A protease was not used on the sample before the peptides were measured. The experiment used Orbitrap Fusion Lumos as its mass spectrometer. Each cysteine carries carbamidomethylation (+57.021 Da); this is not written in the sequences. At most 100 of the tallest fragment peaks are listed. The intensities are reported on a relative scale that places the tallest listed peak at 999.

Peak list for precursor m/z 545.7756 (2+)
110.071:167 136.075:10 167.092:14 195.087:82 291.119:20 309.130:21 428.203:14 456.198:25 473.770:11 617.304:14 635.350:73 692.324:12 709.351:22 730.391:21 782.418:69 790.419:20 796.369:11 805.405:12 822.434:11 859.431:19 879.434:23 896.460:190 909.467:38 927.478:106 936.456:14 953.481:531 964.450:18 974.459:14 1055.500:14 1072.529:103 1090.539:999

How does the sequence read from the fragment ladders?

The 2+ precursor ion, m/z 545.7756, has neutral mass 1089.537 Da.

y-ion series, C-terminus onward, starting at 19.018 (water plus a proton):
y? 635.350: +616.332 = a gap that this step does not resolve
y? 782.418: +147.068 = F
y? 896.460: +114.042 = N
y? 953.481: +57.021 = G
Going from the last y ion to the whole peptide (MH+): 137.06 = H

The b ladder begins at 1.007 (a proton) and is read from the N-terminus:
b2 195.087: +194.080 = a mass that would fit G + H
b3 309.130: +114.043 = N
b4 456.198: +147.068 = F
b6 709.351: +253.153 = a mass that would fit P + R
b7 822.434: +113.083 = L/I
b8 909.467: +87.033 = S
From the final b ion to the whole peptide (MH+ minus water): 163.07 = Y

Combined: HGNF{253.153}LSY. These steps give only the mass of each gap. L = Leu or Ile.

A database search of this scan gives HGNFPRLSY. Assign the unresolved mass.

Gap 253.153 -> PR (253.154)
Calculated mass 1089.536 Da; observed 1089.537 Da.

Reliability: high
Fragment assignments:
- 635.350: y(5)
- 782.418: y(6)
- 896.460: y(7)
- 953.481: y(8)
- 195.087: b(2)
- 309.130: b(3)
- 456.198: b(4)
- 709.351: b(6)
- 822.434: b(7)
- 909.467: b(8)
- 879.434: y(7)-NH3
- 936.456: y(8)-NH3
- 291.119: b(3)-H2O
- 692.324: b(6)-NH3
- 805.405: b(7)-NH3
- 167.092: a(2)
- 428.203: a(4)
- 1090.539: precursor
- 110.071: immonium H
- 136.075: immonium Y